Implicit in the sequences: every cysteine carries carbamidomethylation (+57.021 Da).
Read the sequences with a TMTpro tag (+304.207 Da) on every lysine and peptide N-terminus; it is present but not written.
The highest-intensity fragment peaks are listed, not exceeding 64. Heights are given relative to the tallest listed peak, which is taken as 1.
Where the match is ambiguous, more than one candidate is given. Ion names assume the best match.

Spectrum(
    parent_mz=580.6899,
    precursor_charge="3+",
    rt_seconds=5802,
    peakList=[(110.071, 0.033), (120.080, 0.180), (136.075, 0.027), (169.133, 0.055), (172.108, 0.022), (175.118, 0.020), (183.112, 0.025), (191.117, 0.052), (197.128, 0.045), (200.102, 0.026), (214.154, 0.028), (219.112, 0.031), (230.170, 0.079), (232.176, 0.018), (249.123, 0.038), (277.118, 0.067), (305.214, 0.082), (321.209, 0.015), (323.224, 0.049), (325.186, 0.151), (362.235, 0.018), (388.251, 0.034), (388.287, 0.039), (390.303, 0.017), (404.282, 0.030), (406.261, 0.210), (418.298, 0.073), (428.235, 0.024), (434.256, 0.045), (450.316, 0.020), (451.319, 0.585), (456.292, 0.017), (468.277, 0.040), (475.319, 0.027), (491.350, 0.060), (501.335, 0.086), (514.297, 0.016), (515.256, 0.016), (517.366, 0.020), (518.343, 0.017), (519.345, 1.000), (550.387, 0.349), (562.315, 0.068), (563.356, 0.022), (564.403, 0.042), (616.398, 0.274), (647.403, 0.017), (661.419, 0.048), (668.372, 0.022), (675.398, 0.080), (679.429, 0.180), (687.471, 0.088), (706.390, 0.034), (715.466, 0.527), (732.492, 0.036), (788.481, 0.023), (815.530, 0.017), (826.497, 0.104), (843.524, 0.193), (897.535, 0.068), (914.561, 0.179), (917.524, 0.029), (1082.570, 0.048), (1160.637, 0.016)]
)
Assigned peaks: 451.319 y1 +K, 550.387 y2 +V, 679.429 y3 +E, 826.497 y4 +F, 897.535 y5 +A, 406.261 b1 +T, 519.345 b2 +I, 616.398 b3 +P, 715.466 b4 +V, 843.524 b5 +Q, 914.561 b6 +A, 661.419 y3-H2O, 501.335 b2-H2O, 491.350 a2, 687.471 a4, 815.530 a5, 169.133 internal PV-CO, 172.108 internal QA-CO, 191.117 internal AF-CO, 197.128 internal PV, 200.102 internal QA, 219.112 internal AF, 249.123 internal FE-CO, 277.118 internal FE, 325.186 internal PVQ, 120.080 F immonium, 305.214 tag ion
Best candidate: TIPVQAFEVK (99%)
Modified residues: only the fixed ones
Theoretical neutral mass: 1739.0479 Da
Matched intensity: 80%
Cleavages seen: 9 of 9
Species: Mus musculus
Neutral mass: 1739.048 Da
Residues the ladder does not order: none

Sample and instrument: Origin (species): Mus musculus. Sample conditions: material: chondrocytes; extract: total protein (unenriched); fraction: 12. Digestion protease: trypsin. Data acquired on Orbitrap Fusion Lumos.